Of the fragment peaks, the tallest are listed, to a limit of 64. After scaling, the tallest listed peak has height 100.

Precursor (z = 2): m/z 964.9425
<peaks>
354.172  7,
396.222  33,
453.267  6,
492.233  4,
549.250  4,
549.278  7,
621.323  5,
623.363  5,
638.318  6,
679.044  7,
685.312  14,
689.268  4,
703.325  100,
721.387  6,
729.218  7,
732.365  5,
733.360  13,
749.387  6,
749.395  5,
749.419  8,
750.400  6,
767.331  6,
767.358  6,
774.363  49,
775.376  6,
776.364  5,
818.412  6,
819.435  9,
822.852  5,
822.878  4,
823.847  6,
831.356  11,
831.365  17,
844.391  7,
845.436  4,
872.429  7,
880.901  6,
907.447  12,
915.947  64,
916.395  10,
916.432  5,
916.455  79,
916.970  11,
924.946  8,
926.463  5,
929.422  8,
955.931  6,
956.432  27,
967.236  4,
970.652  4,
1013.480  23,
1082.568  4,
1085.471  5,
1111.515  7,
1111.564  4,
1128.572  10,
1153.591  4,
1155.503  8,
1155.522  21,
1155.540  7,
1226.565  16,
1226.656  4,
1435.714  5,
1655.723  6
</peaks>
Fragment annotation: 492.233 y4, 549.250 y5 +G, 703.325 y7 +PG, 774.363 y8 +A, 916.432 y10 +AA, 1013.480 y11 +P, 767.331 y15 2+, 831.365 y16 2+ +Q, 880.901 y17 2+ +V, 929.422 y18 2+ +P, 396.222 b4, 621.323 b6 +PQ, 749.395 b7 +Q, 916.395 b8 +S[Phospho], 1155.522 b11 +PAA, 1226.565 b12 +A, 685.312 y7-H2O, 822.852 y16-NH3 2+, 732.365 b7-NH3, 818.412 b8-H3PO4, 1128.572 b12-H3PO4, 915.947 precursor-H3PO4 2+, 955.931 precursor-H2O 2+, 956.432 precursor-NH3 2+, 689.268 internal PQQS[Phospho]PA, 916.455 precursor-H3PO4 2+ M+1
Best candidate: APVQPQQS[Phospho]PAAAPGGTDEK 99%
Modifications: phosphorylation on S8
Calculated monoisotopic mass: 1927.8677 Da
Intensity explained: 68%
Cleavages seen: 12 of 18
Taxon: Homo sapiens
Measured neutral mass: 1927.870 Da
Order not fixed by the main ion series: P5-Q6, P13-G14, T16-K19

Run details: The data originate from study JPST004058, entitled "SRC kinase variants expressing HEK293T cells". The sample comes from Homo sapiens. Sample details: strain: HEK293T; material: cell lysate; extract: TiO2 phosphopeptide enrichment. The protease here was trypsin.